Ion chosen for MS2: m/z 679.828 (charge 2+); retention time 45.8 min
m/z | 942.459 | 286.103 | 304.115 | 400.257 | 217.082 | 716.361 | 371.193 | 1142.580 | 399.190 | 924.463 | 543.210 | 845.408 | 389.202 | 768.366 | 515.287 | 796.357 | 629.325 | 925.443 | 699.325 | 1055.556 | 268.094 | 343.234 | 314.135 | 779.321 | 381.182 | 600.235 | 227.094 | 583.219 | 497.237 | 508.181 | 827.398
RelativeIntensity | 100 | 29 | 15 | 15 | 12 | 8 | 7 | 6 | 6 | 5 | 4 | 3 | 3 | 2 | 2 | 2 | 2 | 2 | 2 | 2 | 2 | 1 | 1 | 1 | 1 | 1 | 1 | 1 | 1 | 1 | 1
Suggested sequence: SESIPESNDGPVK
Confidence: 0.99
Calculated mass: 1357.6361 Da; Intensity explained: 90%; Bonds covered: 9 of 12; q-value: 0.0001; Neutral mass: 1357.641 Da; Order taken from the database: S1-E2, P11-K13
Fragment assignments: 942.459: y9; 286.103: b3-H2O; 304.115: b3; 400.257: y4; 217.082: b2; 716.361: y7; 1142.580: y11; 399.190: b4-H2O; 924.463: y9-H2O; 543.210: int PESND; 845.408: y8; 515.287: y5; 629.325: y6; 925.443: y9-NH3; 699.325: y7-NH3; 1055.556: y10; 343.234: y3; 314.135: int PES; 827.398: y8-H2O

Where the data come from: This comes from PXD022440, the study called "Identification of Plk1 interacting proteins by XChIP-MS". organism=Xenopus laevis. Conditions of this sample: material: chromatin immunoprecipitate from sperm nuclei replicated in egg extract; extract: formaldehyde cross-linked chromatin immunoprecipitation, in-gel tryptic digest. Proteins were cut into peptides with trypsin. Mass spectrometer used: TripleTOF 4600.